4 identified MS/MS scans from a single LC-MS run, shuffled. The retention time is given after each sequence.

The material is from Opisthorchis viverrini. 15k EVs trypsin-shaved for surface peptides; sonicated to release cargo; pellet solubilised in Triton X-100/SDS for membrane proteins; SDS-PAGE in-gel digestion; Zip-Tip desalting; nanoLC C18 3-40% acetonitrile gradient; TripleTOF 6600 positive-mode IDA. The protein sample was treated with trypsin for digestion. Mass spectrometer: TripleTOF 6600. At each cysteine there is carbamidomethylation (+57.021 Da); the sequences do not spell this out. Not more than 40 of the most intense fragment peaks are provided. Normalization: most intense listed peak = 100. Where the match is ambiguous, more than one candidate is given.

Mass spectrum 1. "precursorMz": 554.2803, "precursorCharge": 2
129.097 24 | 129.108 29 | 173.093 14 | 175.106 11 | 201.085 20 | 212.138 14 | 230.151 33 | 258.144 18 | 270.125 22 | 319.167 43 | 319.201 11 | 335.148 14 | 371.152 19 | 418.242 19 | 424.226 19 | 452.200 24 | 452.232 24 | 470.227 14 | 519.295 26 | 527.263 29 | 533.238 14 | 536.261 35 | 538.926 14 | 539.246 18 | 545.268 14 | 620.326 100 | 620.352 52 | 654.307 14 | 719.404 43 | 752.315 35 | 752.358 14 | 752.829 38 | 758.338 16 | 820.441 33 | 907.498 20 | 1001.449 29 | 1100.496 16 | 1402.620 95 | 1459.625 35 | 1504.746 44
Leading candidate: EASTVTTVGSR (90%)
Peak annotations:
y6: 620.326
y3: 319.167
y7: 719.404
y8: 820.441
y5: 519.295
y9: 907.498
b2: 201.085
b4-H2O: 371.152
y4: 418.242
internal TVG: 258.144
b5-H2O: 470.227
a2: 173.093
Eluted at 12.7 min

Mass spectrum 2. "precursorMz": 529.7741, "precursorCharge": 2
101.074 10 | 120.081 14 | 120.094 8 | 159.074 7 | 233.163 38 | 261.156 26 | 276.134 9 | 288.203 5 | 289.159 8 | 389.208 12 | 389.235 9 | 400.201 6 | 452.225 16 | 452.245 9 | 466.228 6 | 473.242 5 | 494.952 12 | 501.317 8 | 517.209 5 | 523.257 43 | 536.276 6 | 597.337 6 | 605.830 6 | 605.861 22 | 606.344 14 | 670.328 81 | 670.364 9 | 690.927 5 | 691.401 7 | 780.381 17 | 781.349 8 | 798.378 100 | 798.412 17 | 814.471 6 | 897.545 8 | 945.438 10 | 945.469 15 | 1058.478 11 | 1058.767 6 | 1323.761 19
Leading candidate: LFQFAYNR (99%)
Peak annotations:
y6: 798.378
y5: 670.328
y4: 523.257
a2: 233.163
b2: 261.156
y3: 452.225
y7: 945.469
imm. F: 120.081
b3: 389.208
internal FQ: 276.134
y2: 289.159
y6-NH3: 781.349
b4: 536.276
Eluted at 26.3 min

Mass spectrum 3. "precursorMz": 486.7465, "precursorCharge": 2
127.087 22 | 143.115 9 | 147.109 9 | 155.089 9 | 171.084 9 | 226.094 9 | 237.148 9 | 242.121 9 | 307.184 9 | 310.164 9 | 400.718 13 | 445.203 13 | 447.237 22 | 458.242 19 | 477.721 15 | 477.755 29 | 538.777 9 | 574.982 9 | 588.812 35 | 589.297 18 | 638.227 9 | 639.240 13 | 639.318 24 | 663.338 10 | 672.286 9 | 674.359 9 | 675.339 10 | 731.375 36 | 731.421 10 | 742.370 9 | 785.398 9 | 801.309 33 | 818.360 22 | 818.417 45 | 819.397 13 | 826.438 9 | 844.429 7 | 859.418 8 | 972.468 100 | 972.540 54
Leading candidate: GPSGNLHYK (98%)
Peak annotations:
y7: 818.417
y6: 731.375
a2: 127.087
y3: 447.237
y8²⁺: 458.242
y5: 674.359
Eluted at 11.7 min

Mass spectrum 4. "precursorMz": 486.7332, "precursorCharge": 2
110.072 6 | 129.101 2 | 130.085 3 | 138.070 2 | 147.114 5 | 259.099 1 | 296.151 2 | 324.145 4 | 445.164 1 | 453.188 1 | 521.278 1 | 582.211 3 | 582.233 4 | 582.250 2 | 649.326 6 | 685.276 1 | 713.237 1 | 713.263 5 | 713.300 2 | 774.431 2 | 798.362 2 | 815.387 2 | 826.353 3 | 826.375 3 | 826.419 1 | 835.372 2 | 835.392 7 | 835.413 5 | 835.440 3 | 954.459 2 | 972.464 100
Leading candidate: HWEEMIK (99%)
Peak annotations:
precursor: 972.464
y6: 835.392
imm. H: 110.072
y5: 649.326
y1: 147.114
b5: 713.263
b2: 324.145
b4: 582.233
b6: 826.353
y1-NH3: 130.085
a2: 296.151
a6: 798.362
y1-H2O: 129.101
b3: 453.188
a5: 685.276
Eluted at 19.1 min